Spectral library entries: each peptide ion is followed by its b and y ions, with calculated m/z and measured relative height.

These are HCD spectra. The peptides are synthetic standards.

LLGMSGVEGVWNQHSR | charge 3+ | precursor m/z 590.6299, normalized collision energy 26
(175.119 0.020) <y1>
(227.175 0.170) <b2>
(262.151 0.030) <y2>
(284.197 0.090) <b3>
(399.210 0.030) <y3>
(492.244 0.030) <y8++>
(527.268 0.030) <y4>
(556.765 0.070) <y9++>
(606.299 0.040) <y10++>
(634.810 0.110) <y11++>
(641.311 0.070) <y5>
(678.326 0.310) <y12++>
(743.846 0.070) <y13++>
(772.357 1.000) <y14++>
(827.391 0.160) <y6>
(828.899 0.160) <y15++>
(926.459 0.030) <y7>
(983.481 0.120) <y8>
(1112.523 0.090) <y9>

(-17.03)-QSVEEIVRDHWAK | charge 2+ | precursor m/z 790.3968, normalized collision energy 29
(147.113 0.210) <y1>
(218.150 0.440) <y2>
(298.140 0.090) <b3>
(404.229 0.520) <y3>
(427.182 0.170) <b4>
(512.788 0.100) <y8++>
(541.288 0.490) <y4>
(556.225 0.240) <b5>
(577.309 0.200) <y9++>
(588.786 0.650) <b10++>
(641.831 0.080) <y10++>
(656.315 0.080) <y5>
(669.309 0.080) <b6>
(681.826 0.670) <b11++>
(691.365 0.030) <y11++>
(717.344 1.000) <b12++>
(734.881 0.010) <y12++>
(768.377 0.020) <b7>
(812.416 0.170) <y6>
(911.485 0.170) <y7>
(924.479 0.070) <b8>
(1024.569 0.110) <y8>
(1039.505 0.540) <b9>
(1153.611 0.060) <y9>
(1176.564 0.700) <b10>
(1282.654 0.020) <y10>
(1362.644 0.180) <b11>
(1433.681 0.090) <b12>

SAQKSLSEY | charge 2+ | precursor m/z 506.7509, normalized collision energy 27
(159.076 0.330) <b2>
(182.081 1.000) <y1>
(287.135 0.080) <b3>
(311.124 0.080) <y2>
(351.693 0.020) <b7++>
(398.156 0.060) <y3>
(415.230 0.050) <b4>
(427.716 0.100) <y7++>
(463.235 0.030) <y8++>
(502.262 0.070) <b5>
(615.346 0.170) <b6>
(702.378 0.230) <b7>
(726.367 0.300) <y6>
(831.421 0.330) <b8>
(854.425 0.310) <y7>
(925.463 0.020) <y8>

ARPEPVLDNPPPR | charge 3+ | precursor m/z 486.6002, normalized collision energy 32
(175.119 0.110) <y1>
(185.116 0.020) <y3++>
(227.624 0.020) <b4++>
(228.146 0.070) <b2>
(233.642 0.350) <y4++>
(272.172 0.080) <y2>
(276.150 0.220) <b5++>
(290.664 0.020) <y5++>
(325.198 0.010) <b3>
(325.685 0.040) <b6++>
(369.224 0.430) <y3>
(382.227 0.030) <b7++>
(439.740 0.020) <b8++>
(454.241 0.470) <b4>
(466.277 1.000) <y4>
(545.288 0.020) <b10++>
(551.294 0.230) <b5>
(580.320 0.270) <y5>
(650.362 0.860) <b6>
(695.347 0.250) <y6>
(763.446 0.120) <b7>
(808.431 0.080) <y7>
(878.473 0.310) <b8>
(992.516 0.120) <b9>

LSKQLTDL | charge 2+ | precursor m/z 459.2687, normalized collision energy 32
(132.102 0.756) <y1>
(201.123 0.961) <b2>
(247.129 0.936) <y2>
(329.218 0.154) <b3>
(348.177 0.090) <y3>
(393.721 0.205) <b7++>
(457.277 0.705) <b4>
(461.261 0.064) <y4>
(570.361 0.218) <b5>
(589.319 0.141) <y5>
(671.409 0.141) <b6>
(786.436 0.513) <b7>
(804.446 1.000) <y7>

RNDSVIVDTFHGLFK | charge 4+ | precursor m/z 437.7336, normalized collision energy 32
(147.113 0.160) <y1>
(271.151 0.100) <b2>
(294.181 0.110) <y2>
(301.176 0.050) <y5++>
(374.711 0.060) <y6++>
(386.178 0.520) <b3>
(407.265 0.020) <y3>
(425.235 0.150) <y7++>
(464.287 0.220) <y4>
(473.210 1.000) <b4>
(482.748 0.260) <y8++>
(532.282 0.230) <y9++>
(572.279 0.690) <b5>
(574.291 0.020) <b10++>
(588.824 0.030) <y10++>
(601.346 0.250) <y5>
(685.363 0.120) <b6>
(748.414 0.130) <y6>
(849.462 0.130) <y7>
(964.489 0.360) <y8>
(1063.557 0.090) <y9>

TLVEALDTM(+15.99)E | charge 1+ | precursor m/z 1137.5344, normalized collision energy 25
(215.139 0.130) <b2>
(295.096 0.270) <y2>
(314.207 0.140) <b3>
(396.144 0.350) <y3>
(443.250 0.250) <b4>
(511.170 0.280) <y4>
(514.287 1.000) <b5>
(624.255 0.780) <y5>
(627.371 0.810) <b6>
(695.292 0.630) <y6>
(742.398 0.760) <b7>
(824.334 0.460) <y7>
(843.446 0.880) <b8>
(923.403 0.270) <y8>
(990.481 0.290) <b9>

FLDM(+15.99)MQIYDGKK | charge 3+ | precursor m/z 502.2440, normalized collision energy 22
(147.113 0.020) <y1>
(261.160 0.130) <b2>
(305.663 0.050) <y5++>
(332.229 0.030) <y3>
(362.205 0.030) <y6++>
(376.187 0.010) <b3>
(447.256 0.080) <y4>
(491.755 0.030) <y8++>
(523.222 0.040) <b4>
(565.273 0.050) <y9++>
(610.320 0.220) <y5>
(622.786 1.000) <y10++>
(654.263 0.040) <b5>
(679.328 0.300) <y11++>
(723.404 0.110) <y6>
(782.321 0.110) <b6>
(851.462 0.020) <y7>
(895.405 0.030) <b7>
(982.503 0.020) <y8>

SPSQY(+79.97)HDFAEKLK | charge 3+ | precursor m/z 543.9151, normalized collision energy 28
(147.113 0.184) <y1>
(185.092 0.316) <b2>
(260.197 0.102) <y2>
(388.292 0.051) <y3>
(390.639 0.041) <b6++>
(448.153 0.061) <b7++>
(517.334 0.092) <y4>
(588.372 0.143) <y5>
(615.781 0.143) <y9++>
(679.811 0.092) <y10++>
(723.327 1.000) <y11++>
(735.440 0.061) <y6>
(742.316 0.041) <b12++>
(771.853 0.143) <y12++>
(850.467 0.092) <y7>
(1242.446 0.051) <b10>